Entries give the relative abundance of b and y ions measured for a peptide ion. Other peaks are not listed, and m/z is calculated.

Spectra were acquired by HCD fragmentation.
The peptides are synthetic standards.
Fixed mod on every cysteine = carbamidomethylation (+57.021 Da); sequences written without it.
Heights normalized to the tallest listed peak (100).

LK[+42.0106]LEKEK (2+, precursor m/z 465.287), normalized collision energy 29
(147.113; 9) [y1]
(284.197; 39) [b2]
(397.281; 4) [b3]
(404.250; 15) [y3]
(408.745; 14) [y6++]
(533.293; 19) [y4]
(646.377; 100) [y5]
(816.483; 35) [y6]

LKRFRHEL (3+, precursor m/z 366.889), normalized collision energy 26
(132.102; 5) [y1]
(351.232; 3) [b5++]
(398.203; 1) [y3]
(419.762; 15) [b6++]
(429.241; 6) [y6++]
(484.283; 19) [b7++]
(493.288; 100) [y7++]

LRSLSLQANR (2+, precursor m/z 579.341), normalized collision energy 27
(175.119; 74) [y1]
(270.192; 41) [b2]
(289.162; 7) [y2]
(357.224; 15) [b3]
(360.199; 12) [y3]
(435.264; 9) [b8++]
(470.309; 10) [b4]
(488.258; 12) [y4]
(522.799; 14) [y9++]
(557.341; 26) [b5]
(601.342; 17) [y5]
(670.425; 21) [b6]
(688.374; 36) [y6]
(798.483; 31) [b7]
(801.458; 23) [y7]
(869.520; 23) [b8]
(888.490; 100) [y8]
(983.563; 47) [b9]